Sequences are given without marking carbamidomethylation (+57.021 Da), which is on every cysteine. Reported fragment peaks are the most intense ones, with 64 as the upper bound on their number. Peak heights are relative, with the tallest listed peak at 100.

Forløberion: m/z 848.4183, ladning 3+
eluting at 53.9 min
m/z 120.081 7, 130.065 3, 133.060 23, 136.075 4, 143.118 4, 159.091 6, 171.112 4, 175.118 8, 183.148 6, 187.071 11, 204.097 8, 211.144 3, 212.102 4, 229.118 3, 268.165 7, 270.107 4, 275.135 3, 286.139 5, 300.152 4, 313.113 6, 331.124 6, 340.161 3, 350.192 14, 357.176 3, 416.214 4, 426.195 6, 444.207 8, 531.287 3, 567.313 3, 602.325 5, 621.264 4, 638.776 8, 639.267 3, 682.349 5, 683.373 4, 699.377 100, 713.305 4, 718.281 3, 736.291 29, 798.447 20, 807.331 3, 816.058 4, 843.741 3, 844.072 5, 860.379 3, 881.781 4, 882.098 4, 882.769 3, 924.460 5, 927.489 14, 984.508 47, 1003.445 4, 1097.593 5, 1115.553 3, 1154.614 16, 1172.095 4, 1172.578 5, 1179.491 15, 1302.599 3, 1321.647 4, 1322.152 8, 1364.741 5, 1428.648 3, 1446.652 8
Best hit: LDGSAPGDFGFDPLGLGEVPANLER
Conf.: 0.98
Modified residues: none; Chemical formula: C113H171N29O38; Precursor mass error: -0.4 ppm; Share of listed intensity explained: 68%; Protein: Chlorophyll a-b binding protein 6, chloroplastic (LHCA1, Q01667); Location: 58-82; Species: Arabidopsis thaliana; Cleavage: one end was not made by the enzyme
Peak annotations: {"175.118": "y(1)", "531.287": "y(4)", "602.325": "y(5)", "699.377": "y(6)", "350.192": "y(6)²⁺", "798.447": "y(7)", "927.489": "y(8)", "984.508": "y(9)", "1097.593": "y(10)", "1154.614": "y(11)", "1364.741": "y(13)", "229.118": "b(2)", "286.139": "b(3)", "444.207": "b(5)", "713.305": "b(8)", "860.379": "b(9)", "1179.491": "b(12)", "1446.652": "b(15)", "682.349": "y(6)-NH3", "426.195": "b(5)-H2O", "1428.648": "b(15)-H2O", "416.214": "a(5)", "143.118": "int. LG-CO", "171.112": "int. LG", "183.148": "int. PL-CO", "187.071": "int. GE", "211.144": "int. PL", "268.165": "int. PLG", "270.107": "int. PGD", "331.124": "int. DGSA", "357.176": "int. NLE", "567.313": "int. PLGLGE", "621.264": "int. PGDFGF", "120.081": "immonium F"}

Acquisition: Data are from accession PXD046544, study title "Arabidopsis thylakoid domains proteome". Origin (species): Arabidopsis thaliana. Recorded for this sample: strain: Col-0; genotype: wild type; material: thylakoid stroma lamellae fraction. The peptides result from digestion with trypsin. Fragment spectra were generated by HCD and measured on Q Exactive.